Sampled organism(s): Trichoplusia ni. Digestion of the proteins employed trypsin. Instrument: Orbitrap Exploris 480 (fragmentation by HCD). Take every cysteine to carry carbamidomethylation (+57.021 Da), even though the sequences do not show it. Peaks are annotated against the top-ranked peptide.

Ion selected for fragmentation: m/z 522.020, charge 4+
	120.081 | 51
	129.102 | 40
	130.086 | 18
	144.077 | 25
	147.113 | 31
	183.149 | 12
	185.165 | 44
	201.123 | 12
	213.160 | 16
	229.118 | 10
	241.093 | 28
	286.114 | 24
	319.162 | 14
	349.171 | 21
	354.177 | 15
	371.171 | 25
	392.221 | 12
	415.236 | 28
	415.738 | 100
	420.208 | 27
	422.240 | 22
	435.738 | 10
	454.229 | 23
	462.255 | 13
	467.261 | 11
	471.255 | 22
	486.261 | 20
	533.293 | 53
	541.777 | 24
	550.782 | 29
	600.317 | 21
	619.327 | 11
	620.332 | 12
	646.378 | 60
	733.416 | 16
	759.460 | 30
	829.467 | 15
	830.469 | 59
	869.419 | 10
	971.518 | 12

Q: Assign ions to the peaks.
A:
147.11 y1 +K
349.17 y3 +SD
462.26 y4 +I
646.38 y6 +AI
392.22 y7++ +H
435.74 y8++ +S
971.52 y9 +T
486.26 y9++
550.78 y10++ +E
600.32 y11++ +V
471.26 b4
129.10 y1-H2O
130.09 y1-NH3
541.78 y10-H2O++
454.23 b4-NH3
869.42 b8-NH3
120.08 imm. F

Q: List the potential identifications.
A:
1. KLDNPNGFVETSHAIISDK - 98%

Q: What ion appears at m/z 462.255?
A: The peak at m/z 462.255 is the ion y4, which here means the last 4 residues (ISDK), charge 1+.

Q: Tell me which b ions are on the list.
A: b4.